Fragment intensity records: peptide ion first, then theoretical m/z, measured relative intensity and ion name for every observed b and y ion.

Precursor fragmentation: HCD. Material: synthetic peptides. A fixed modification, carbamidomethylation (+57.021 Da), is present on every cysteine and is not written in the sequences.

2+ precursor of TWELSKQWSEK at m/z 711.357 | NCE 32
147.11 21.89 y1; 276.16 8.97 y2; 288.13 100.00 b2; 363.19 20.62 y3; 417.18 47.22 b3; 446.73 2.66 y7²⁺;
503.27 5.88 y8²⁺; 530.26 8.96 b4; 530.27 8.96 b8²⁺; 549.27 25.95 y4; 567.79 15.83 y9²⁺; 573.78 0.86 b9²⁺;
617.29 4.96 b5; 660.83 21.48 y10²⁺; 677.33 18.52 y5; 745.39 1.56 b6; 805.42 17.74 y6; 873.45 7.23 b7;
892.45 54.93 y7; 1005.54 49.68 y8; 1059.53 3.32 b8; 1134.58 75.24 y9; 1146.56 1.57 b9; 1275.60 2.68 b10;
1320.66 1.57 y10

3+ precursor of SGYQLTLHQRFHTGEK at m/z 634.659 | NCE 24
145.06 6.97 b2; 147.11 10.56 y1; 286.15 5.40 y5²⁺; 308.12 16.72 b3; 434.22 4.67 y4; 436.18 16.20 b4;
501.76 8.65 y8²⁺; 549.27 7.23 b5; 570.29 24.80 y9²⁺; 571.28 5.22 y5; 626.83 21.39 y10²⁺; 650.31 2.50 b6;
677.35 82.71 y11²⁺; 718.35 3.47 y6; 733.90 100.00 y12²⁺; 763.40 1.95 b7; 785.40 2.37 b13²⁺; 797.93 72.80 y13²⁺;
874.45 2.05 y7; 878.43 12.82 b15²⁺; 879.46 21.07 y14²⁺; 907.97 6.16 y15²⁺

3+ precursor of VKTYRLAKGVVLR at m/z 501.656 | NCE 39
175.12 25.15 y1; 228.17 3.38 b2; 288.20 3.30 y2; 324.70 0.40 b5²⁺; 329.22 0.70 b3; 336.23 1.03 y6²⁺;
387.27 5.68 y3; 428.29 0.50 y8²⁺; 480.80 2.57 b8²⁺; 486.34 2.65 y4; 492.28 0.49 b4; 506.34 2.80 y9²⁺;
509.31 1.61 b9²⁺; 543.36 19.24 y5; 558.85 0.89 b10²⁺; 587.87 16.27 y10²⁺; 608.38 2.42 b11²⁺; 638.40 100.00 y11²⁺;
648.38 0.50 b5; 671.46 6.44 y6; 702.45 29.76 y12²⁺; 742.49 5.72 y7; 761.47 0.44 b6; 832.50 0.71 b7;
855.58 6.87 y8; 960.60 1.38 b8; 1116.69 0.38 b10

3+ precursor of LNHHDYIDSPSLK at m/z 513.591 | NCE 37
147.11 47.95 y1; 222.64 7.63 y4²⁺; 228.13 7.83 b2; 251.63 5.80 b4²⁺; 260.20 39.92 y2; 266.16 2.07 y5²⁺;
309.14 44.80 b5²⁺; 347.23 25.05 y3; 365.19 27.03 b3; 390.67 34.57 b6²⁺; 444.28 98.00 y4; 447.22 3.98 b7²⁺;
502.25 13.40 b4; 504.73 15.94 b8²⁺; 531.31 72.75 y5; 548.25 7.37 b9²⁺; 587.79 13.50 y10²⁺; 596.77 0.82 b10²⁺;
617.28 69.38 b5; 646.34 100.00 y6; 656.32 6.33 y11²⁺; 696.83 1.21 b12²⁺; 713.34 5.26 y12²⁺; 759.42 25.73 y7;
780.34 44.78 b6; 893.43 6.40 b7; 922.49 10.36 y8; 1008.45 5.12 b8; 1037.52 12.30 y9; 1095.49 3.98 b9;
1174.57 8.75 y10

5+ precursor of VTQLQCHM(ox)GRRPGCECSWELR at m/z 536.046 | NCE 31
175.12 29.98 y1; 201.12 34.23 b2; 288.20 91.75 y2; 302.17 4.86 y4²⁺; 329.18 6.63 b3; 417.25 98.39 y3;
425.70 3.31 y6²⁺; 442.27 3.53 b4; 603.32 35.67 y4; 603.94 5.00 y14³⁺; 649.62 16.55 y15³⁺; 662.96 6.51 b16³⁺;
690.36 19.07 y5; 691.97 10.12 b17³⁺; 702.97 28.76 y16³⁺; 725.32 13.10 y11²⁺; 745.65 62.74 y17³⁺; 783.35 100.00 y18³⁺;
826.03 5.79 y19³⁺; 850.39 5.44 y6

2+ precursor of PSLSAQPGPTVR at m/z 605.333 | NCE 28
175.12 9.74 y1; 185.09 23.16 b2; 298.18 9.88 b3; 385.21 7.30 b4; 456.25 7.33 b5; 472.29 3.92 y4;
529.31 4.30 y5; 584.30 32.81 b6; 626.36 100.00 y6; 754.42 21.83 y7; 825.46 12.92 y8; 912.49 26.12 y9;
1025.57 10.53 y10; 1112.61 10.34 y11

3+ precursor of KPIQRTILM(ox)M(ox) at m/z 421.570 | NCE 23
166.05 39.38 y1; 226.15 0.69 b2; 312.20 0.53 b5²⁺; 313.09 12.59 y2; 339.24 0.50 b3; 362.73 1.03 b6²⁺;
419.27 13.94 b7²⁺; 426.17 3.46 y3; 467.30 4.97 b4; 475.81 55.47 b8²⁺; 549.33 100.00 b9²⁺; 837.53 0.56 b7;
924.46 0.79 y7; 950.61 0.41 b8

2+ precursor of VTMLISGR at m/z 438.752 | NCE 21
175.12 0.75 y1; 201.12 45.58 b2; 232.14 4.44 y2; 273.17 1.15 y5²⁺; 319.17 28.25 y3; 332.16 10.39 b3;
338.69 19.23 y6²⁺; 389.22 7.67 y7²⁺; 432.26 62.16 y4; 445.25 11.15 b4; 545.34 53.96 y5; 558.33 2.35 b5;
645.36 0.70 b6; 676.38 100.00 y6; 777.43 26.59 y7

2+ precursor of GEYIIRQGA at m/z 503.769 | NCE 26
147.08 3.59 y2; 187.07 23.62 b2; 272.66 0.18 y5²⁺; 275.14 2.52 y3; 329.21 1.35 y6²⁺; 350.13 41.85 b3;
410.74 16.26 y7²⁺; 430.73 0.22 b7²⁺; 431.24 34.55 y4; 459.25 1.03 b8²⁺; 463.22 11.32 b4; 475.26 0.37 y8²⁺;
544.32 100.00 y5; 576.30 1.45 b5; 657.40 54.93 y6; 732.40 6.95 b6; 820.47 45.17 y7; 860.46 3.45 b7;
917.48 1.00 b8

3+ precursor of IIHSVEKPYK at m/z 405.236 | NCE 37
147.11 35.38 y1; 204.12 6.93 y3²⁺; 227.18 2.88 b2; 310.18 45.04 y2; 364.23 14.87 b3; 382.22 0.58 y6²⁺;
407.23 100.00 y3; 425.74 1.17 y7²⁺; 451.27 6.43 b4; 494.27 18.15 y8²⁺; 535.32 15.48 y4; 550.33 0.55 b5;
550.81 0.46 y9²⁺; 664.37 7.63 y5; 679.38 1.40 b6; 763.43 7.03 y6; 850.47 23.01 y7; 987.53 0.52 y8

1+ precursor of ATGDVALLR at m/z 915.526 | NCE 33
173.09 4.20 b2; 175.12 40.84 y1; 288.20 5.84 y2; 345.14 13.45 b4; 401.29 3.31 y3; 444.21 11.43 b5;
472.32 6.59 y4; 515.25 19.02 b6; 571.39 100.00 y5; 628.33 11.15 b7; 686.42 3.02 y6; 741.41 2.14 b8;
743.44 2.98 y7; 844.49 1.86 y8

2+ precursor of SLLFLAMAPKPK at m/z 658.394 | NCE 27
147.11 1.39 y1; 201.12 51.42 b2; 244.17 23.47 y2; 314.21 64.36 b3; 371.72 0.62 y7²⁺; 372.26 2.81 y3;
428.26 3.94 y8²⁺; 461.28 30.30 b4; 469.31 36.33 y4; 501.79 17.30 y9²⁺; 540.35 31.86 y5; 558.34 38.50 y10²⁺;
574.36 12.93 b5; 614.88 2.89 y11²⁺; 645.40 11.02 b6; 671.39 55.37 y6; 742.43 100.00 y7; 776.44 4.74 b7;
847.47 6.67 b8; 855.51 72.66 y8; 1002.58 58.54 y9; 1072.62 1.08 b10; 1115.66 19.21 y10; 1169.68 0.53 b11

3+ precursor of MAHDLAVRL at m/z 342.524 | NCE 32
132.10 3.81 y1; 228.09 5.25 b4²⁺; 288.20 23.99 y2; 340.14 12.63 b3; 387.27 65.09 y3; 412.24 29.42 y7²⁺;
447.76 4.37 y8²⁺; 455.17 23.84 b4; 458.31 100.00 y4; 568.25 3.33 b5; 571.39 43.92 y5; 686.42 82.28 y6

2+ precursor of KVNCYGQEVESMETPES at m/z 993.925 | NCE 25
332.15 100.00 y3; 342.21 2.55 b3; 433.19 19.25 y4; 777.83 5.26 b13²⁺; 780.31 2.34 y7; 828.36 9.27 b14²⁺;
850.39 3.13 b7; 979.43 4.83 b8; 1078.50 9.44 b9; 1207.54 7.17 b10; 1294.57 3.16 b11; 1425.61 2.96 b12;
1655.70 5.44 b14